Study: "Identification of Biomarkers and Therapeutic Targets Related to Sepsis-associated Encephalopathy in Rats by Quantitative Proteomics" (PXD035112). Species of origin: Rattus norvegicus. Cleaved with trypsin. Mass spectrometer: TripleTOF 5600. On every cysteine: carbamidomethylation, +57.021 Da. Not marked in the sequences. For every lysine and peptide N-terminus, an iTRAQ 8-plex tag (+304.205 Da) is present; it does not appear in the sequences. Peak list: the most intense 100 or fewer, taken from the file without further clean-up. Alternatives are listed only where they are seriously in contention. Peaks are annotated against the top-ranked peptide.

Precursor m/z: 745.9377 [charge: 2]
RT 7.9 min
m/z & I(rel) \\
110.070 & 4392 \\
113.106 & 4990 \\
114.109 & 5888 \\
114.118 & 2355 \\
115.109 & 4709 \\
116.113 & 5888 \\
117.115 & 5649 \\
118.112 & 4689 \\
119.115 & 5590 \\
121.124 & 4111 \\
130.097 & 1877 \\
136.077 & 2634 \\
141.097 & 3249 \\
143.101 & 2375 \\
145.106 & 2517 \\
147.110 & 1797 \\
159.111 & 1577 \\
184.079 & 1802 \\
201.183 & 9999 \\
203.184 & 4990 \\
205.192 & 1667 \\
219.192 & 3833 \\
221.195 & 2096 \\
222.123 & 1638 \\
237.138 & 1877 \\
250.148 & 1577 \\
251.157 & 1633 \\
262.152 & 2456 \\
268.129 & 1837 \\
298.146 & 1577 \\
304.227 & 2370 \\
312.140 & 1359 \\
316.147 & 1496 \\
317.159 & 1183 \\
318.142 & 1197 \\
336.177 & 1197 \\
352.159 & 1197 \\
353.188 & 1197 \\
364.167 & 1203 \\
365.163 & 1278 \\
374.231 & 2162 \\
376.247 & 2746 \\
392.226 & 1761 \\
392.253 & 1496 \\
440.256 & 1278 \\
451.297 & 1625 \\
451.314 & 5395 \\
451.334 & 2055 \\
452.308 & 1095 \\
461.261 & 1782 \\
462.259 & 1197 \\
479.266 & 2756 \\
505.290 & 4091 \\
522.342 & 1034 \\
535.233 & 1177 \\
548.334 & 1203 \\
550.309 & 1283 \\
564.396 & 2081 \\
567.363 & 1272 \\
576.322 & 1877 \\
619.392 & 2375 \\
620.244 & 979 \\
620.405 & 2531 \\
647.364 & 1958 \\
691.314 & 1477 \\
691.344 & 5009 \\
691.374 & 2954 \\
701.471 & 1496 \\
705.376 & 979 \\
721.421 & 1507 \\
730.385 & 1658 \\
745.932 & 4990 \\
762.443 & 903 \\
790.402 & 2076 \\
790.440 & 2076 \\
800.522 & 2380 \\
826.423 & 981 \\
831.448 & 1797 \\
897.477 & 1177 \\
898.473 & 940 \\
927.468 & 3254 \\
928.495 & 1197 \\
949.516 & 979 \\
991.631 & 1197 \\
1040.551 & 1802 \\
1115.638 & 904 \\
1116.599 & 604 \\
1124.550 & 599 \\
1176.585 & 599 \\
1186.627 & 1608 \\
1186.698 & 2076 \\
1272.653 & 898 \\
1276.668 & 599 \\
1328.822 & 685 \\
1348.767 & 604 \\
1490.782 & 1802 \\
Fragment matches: 451.314 y1 +K; 564.396 y2 +I; 701.471 y3 +H; 800.522 y4 +V; 1115.638 y7 +EAD; 376.247 b1 +A; 505.290 b2 +E; 576.322 b3 +A; 691.344 b4 +D; 790.440 b5 +V; 927.468 b6 +H; 1040.551 b7 +I; 392.253 y4-NH3++; 548.334 a3; 745.932 p++; 352.159 DVH internal; 110.070 immonium H; 113.106 reporter; 114.109 reporter; 114.118 reporter; 115.109 reporter; 116.113 reporter; 117.115 reporter; 118.112 reporter; 119.115 reporter
Sequence: AEADVHIK
Probability correct: 99%
Modifications: only the fixed ones
Precursor mass error: -7.1 ppm
Share of listed intensity explained: 40%
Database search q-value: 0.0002
From protein: Microtubule-associated protein 1B (Map1b, P15205)
Residues: 973-980